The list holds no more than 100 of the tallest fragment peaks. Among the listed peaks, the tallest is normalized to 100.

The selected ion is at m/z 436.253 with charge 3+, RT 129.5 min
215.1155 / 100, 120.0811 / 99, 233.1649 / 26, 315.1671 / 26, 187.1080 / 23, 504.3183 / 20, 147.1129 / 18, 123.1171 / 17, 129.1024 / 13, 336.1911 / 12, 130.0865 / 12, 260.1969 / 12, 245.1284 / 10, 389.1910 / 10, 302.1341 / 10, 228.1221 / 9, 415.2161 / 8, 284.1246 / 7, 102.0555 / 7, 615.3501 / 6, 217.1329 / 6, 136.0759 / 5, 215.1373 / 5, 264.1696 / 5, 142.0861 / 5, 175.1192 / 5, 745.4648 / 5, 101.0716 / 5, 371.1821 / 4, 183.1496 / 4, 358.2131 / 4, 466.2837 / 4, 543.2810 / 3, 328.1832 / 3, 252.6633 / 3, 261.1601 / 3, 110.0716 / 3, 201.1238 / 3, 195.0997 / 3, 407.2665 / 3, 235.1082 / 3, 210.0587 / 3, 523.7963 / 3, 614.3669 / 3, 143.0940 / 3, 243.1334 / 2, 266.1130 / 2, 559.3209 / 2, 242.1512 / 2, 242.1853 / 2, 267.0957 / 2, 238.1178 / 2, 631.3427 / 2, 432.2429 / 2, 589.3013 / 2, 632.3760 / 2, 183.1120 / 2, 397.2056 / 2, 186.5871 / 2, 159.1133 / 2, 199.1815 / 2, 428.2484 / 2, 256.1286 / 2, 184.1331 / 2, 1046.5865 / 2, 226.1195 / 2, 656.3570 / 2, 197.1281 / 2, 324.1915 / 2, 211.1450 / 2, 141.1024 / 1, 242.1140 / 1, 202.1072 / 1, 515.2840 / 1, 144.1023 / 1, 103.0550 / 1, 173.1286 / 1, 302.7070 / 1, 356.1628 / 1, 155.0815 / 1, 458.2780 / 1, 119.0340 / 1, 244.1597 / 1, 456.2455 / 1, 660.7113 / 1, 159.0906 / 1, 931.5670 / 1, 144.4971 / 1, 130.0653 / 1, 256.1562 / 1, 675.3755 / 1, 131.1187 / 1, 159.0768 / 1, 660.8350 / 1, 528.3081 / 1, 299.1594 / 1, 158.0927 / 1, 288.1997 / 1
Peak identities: y1 at 147.1129, y2 at 260.1969, y3 at 407.2665, y4 at 504.3183, y4^2+ at 252.6633, y5 at 632.3760, y6 at 745.4648, y7 at 931.5670, y7^2+ at 466.2837, y8 at 1046.5865, y8^2+ at 523.7963, b2 at 261.1601, b5 at 675.3755, y1-H2O at 129.1024, y1-NH3 at 130.0865, y2-H2O at 242.1853, y5-NH3 at 615.3501, a2 at 233.1649, internal PFL at 358.2131, internal IDK(cm) at 415.2161, internal K(cm)LQ at 428.2484, internal DK(cm)LQ at 543.2810, Q immonium at 101.0716, F immonium at 120.0811
Candidate: FIDK(cm)LQPFLK
Confidence: 75%
Competing matches: something unlisted (confidence 25%)

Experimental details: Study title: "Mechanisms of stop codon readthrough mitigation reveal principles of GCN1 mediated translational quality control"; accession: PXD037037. Species listed for the study: Caenorhabditis elegans and Homo sapiens. Protein digestion was performed with trypsin. Fragment spectra were generated by HCD and measured on Q Exactive HF.